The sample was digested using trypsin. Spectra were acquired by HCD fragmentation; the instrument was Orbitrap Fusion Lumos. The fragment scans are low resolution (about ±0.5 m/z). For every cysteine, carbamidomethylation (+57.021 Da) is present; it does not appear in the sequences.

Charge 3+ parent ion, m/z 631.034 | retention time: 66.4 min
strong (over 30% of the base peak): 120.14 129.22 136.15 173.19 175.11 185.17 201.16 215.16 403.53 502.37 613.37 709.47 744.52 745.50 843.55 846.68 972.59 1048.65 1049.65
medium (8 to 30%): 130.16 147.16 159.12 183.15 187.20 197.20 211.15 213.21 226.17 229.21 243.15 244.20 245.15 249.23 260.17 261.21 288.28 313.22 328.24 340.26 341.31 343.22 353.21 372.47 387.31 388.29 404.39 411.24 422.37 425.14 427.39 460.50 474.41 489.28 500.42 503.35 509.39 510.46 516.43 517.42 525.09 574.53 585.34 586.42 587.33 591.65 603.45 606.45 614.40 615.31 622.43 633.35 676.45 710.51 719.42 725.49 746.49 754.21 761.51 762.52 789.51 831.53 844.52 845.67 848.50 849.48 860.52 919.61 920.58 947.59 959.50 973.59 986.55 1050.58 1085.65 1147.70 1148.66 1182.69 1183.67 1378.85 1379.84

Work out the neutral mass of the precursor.
1890.080 Da, i.e. (m/z − 1.00728) × 3.

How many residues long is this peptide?
It has 17 residues.

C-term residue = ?
R, that is, arginine.

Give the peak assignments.
| m/z | ion |
|---|---|
| 175.11 | y1 |
| 387.31 | y3 |
| 502.37 | y4 |
| 744.52 | y6 |
| 843.55 | y7 |
| 422.37 | y7²⁺ |
| 972.59 | y8 |
| 1085.65 | y9 |
| 1182.69 | y10 |
| 1378.85 | y12 |
| 754.21 | y13²⁺ |
| 201.16 | b2 |
| 288.28 | b3 |
| 709.47 | b7 |
| 403.53 | b8²⁺ |
| 919.61 | b9 |
| 460.50 | b9²⁺ |
| 1048.65 | b10 |
| 525.09 | b10²⁺ |
| 1147.70 | b11 |
| 574.53 | b11²⁺ |
| 613.37 | y5-H2O |
| 183.15 | b2-H2O |
| 173.19 | a2 |
| 260.17 | a3 |
| 503.35 | y4 isotope |
| 710.51 | b7 isotope |
| 745.50 | y6 isotope |
| 844.52 | y7 isotope |
| 973.59 | y8 isotope |
| 1049.65 | b10 isotope |
| 1148.66 | b11 isotope |
| 1183.67 | y10 isotope |
| 1379.84 | y12 isotope |

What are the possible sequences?
1. SISPKPVPLEVIEDIVR [0.99]

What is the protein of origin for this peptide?
Iodotyrosine deiodinase (A0A913WQH0), residues 102 to 118.

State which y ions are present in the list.
y1, y3, y4, y6, y7, y8, y9, y10, y12 and y13.

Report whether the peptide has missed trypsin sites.
None.

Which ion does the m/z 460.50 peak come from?
Ion: b9²⁺. m/z: 460.50. Corresponds to the first 9 residues (SISPKPVPL), charge 2+.